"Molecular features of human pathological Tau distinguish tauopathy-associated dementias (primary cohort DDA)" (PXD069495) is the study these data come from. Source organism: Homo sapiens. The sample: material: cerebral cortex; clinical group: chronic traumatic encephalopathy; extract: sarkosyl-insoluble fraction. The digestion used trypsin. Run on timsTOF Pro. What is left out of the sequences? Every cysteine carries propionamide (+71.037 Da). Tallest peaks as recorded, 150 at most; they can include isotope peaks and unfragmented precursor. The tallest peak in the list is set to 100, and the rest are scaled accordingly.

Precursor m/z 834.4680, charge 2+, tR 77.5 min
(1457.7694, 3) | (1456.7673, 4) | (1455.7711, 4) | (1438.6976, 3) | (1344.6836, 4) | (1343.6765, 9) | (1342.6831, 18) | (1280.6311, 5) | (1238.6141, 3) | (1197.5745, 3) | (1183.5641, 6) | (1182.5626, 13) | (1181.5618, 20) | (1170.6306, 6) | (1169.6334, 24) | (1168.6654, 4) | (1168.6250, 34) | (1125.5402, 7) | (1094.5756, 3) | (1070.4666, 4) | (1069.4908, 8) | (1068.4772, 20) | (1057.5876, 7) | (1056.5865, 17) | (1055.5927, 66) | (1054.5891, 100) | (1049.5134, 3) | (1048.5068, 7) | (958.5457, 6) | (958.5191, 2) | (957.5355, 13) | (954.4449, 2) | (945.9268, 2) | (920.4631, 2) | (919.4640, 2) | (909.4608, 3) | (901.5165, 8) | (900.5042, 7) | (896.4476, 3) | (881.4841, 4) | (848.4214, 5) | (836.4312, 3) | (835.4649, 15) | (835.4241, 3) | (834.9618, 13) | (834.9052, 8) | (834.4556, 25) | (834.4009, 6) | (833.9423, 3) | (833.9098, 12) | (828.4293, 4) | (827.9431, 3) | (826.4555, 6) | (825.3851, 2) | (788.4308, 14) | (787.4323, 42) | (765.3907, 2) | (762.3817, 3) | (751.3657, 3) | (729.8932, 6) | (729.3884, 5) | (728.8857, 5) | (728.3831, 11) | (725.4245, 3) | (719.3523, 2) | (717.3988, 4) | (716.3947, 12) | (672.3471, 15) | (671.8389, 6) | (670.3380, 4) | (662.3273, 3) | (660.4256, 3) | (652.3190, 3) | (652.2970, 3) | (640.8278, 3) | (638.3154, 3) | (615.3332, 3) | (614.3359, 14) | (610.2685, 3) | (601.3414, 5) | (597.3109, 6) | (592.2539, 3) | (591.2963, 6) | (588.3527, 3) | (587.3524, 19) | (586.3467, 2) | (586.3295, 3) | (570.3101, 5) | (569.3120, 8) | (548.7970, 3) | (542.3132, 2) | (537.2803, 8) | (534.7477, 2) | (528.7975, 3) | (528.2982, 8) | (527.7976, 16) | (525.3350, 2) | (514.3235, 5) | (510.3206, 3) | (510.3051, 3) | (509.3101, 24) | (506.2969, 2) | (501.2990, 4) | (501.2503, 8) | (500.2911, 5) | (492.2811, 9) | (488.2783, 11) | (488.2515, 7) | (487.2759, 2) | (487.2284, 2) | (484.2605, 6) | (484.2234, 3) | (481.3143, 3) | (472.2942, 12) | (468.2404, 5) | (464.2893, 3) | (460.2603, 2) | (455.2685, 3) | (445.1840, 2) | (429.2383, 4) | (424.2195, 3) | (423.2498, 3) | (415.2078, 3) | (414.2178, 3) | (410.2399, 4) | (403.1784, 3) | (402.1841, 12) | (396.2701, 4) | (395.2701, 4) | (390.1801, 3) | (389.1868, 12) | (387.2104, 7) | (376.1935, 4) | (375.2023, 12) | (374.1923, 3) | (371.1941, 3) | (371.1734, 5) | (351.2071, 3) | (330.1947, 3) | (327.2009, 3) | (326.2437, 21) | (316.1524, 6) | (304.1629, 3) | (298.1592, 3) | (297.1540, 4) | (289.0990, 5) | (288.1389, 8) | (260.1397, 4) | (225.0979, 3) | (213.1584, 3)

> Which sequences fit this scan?
LVLCNPGLAEVIAER
Probability: 0.99
Alternative assignments: -

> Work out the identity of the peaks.
213.1584 [b2], 288.1389 [internal LC], 289.0990 [internal CN], 304.1629 [y2], 326.2437 [b3], 371.1941 [internal GLAE], 375.2023 [y3], 472.2942 [a4], 488.2783 [y4], 500.2911 [b4], 501.2503 [internal VLCN], 527.7976 [y10^2+], 528.2982 [y10^2+ iso1], 528.7975 [y10^2+ iso2], 587.3524 [y5], 588.3527 [y5 iso1], 597.3109 [b5-NH3], 614.3359 [b5], 671.8389 [y12^2+], 716.3947 [y6], 717.3988 [y6 iso1], 728.3831 [y13^2+], 728.8857 [y13^2+ iso1], 729.3884 [y13^2+ iso2], 729.8932 [y13^2+ iso3], 751.3657 [b7-NH3], 787.4323 [y7], 788.4308 [y7 iso1], 834.4556 [prec^2+], 834.9618 [prec^2+ iso1], 835.4649 [prec^2+ iso2], 881.4841 [b8], 900.5042 [y8], 957.5355 [y9], 958.5457 [y9 iso1], 1054.5891 [y10], 1055.5927 [y10 iso1], 1168.6250 [y11], 1169.6334 [y11 iso1], 1170.6306 [y11 iso2], 1342.6831 [y12], 1343.6765 [y12 iso1], 1344.6836 [y12 iso2], 1455.7711 [y13], 1456.7673 [y13 iso1], 1457.7694 [y13 iso2]

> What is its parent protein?
Glycogen phosphorylase, muscle form (PYGM, P11217), residues 493 to 507.

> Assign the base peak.
The peak at m/z 1054.5891 comes from y10, that is, the last 10 residues (PGLAEVIAER), charge 1+.

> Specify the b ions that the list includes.
b2, b3, b4, b5 and b8.

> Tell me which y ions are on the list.
y2, y3, y4, y5, y6, y7, y8, y9, y10, y11, y12 and y13.